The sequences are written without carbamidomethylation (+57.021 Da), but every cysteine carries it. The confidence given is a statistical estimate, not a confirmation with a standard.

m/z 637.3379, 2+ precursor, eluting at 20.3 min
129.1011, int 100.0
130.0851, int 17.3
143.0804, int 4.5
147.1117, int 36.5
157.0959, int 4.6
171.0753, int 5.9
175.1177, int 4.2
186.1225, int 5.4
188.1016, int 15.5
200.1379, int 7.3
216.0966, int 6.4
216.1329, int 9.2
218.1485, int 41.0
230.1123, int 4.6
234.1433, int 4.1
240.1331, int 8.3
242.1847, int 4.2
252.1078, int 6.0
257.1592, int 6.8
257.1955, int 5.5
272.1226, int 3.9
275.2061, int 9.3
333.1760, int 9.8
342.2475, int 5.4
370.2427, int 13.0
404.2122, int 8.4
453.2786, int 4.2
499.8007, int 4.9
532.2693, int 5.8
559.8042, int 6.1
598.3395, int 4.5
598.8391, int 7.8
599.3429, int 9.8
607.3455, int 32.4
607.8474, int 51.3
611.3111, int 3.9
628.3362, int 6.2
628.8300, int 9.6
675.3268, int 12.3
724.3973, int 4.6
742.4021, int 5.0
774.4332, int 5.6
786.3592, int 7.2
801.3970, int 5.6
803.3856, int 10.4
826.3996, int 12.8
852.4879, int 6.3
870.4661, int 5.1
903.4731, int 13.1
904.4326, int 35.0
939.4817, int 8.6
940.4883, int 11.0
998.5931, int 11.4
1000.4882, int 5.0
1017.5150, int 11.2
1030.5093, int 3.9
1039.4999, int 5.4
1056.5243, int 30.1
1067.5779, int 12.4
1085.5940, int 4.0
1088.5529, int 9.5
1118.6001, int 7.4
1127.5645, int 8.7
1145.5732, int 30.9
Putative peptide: KGALTQE[Methyl]QADAK 0.90
Mods: methylation on E7
Molecular formula: C53H92N16O20
Calculated monoisotopic mass: 1272.6674 Da
Precursor mass error: -4.8 ppm
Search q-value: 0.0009
Taxon: Flavobacterium johnsoniae
Measured neutral mass: 1272.661 Da
Annotated peaks: y_1-H2O at 129.10, y_1-NH3 at 130.09, y_1 at 147.11, b_2 at 186.12, y_2-H2O at 200.14, y_2 at 218.15, internal TQ at 230.11, b_3-NH3 at 240.13, b_3 at 257.16, internal QE[Methyl] at 272.12, y_3 at 333.18, a_4 at 342.25, b_4 at 370.24, y_4 at 404.21, b_5-H2O at 453.28, y_5 at 532.27, b_6 at 599.34, prec-H2O^2 at 628.34, prec-NH3^2 at 628.83, y_6 at 675.33, b_7-H2O at 724.40, b_7 at 742.40, y_7-NH3 at 786.36, y_7 at 803.39, b_8 at 870.47, y_8 at 904.43, y_9-NH3 at 1000.49, y_9 at 1017.52, b_10-NH3 at 1039.50, b_10 at 1056.52, y_10 at 1088.55, b_11 at 1127.56, y_11 at 1145.57

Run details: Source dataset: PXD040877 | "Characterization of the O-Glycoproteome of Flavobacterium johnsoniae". Sample organism: Flavobacterium johnsoniae UW101. The sample: strain: UW101; material: soluble fraction; extract: SDS-PAGE gel bands, trypsin digest. Peptides were produced with trypsin as the protease. The measurements were made on Orbitrap Fusion Lumos.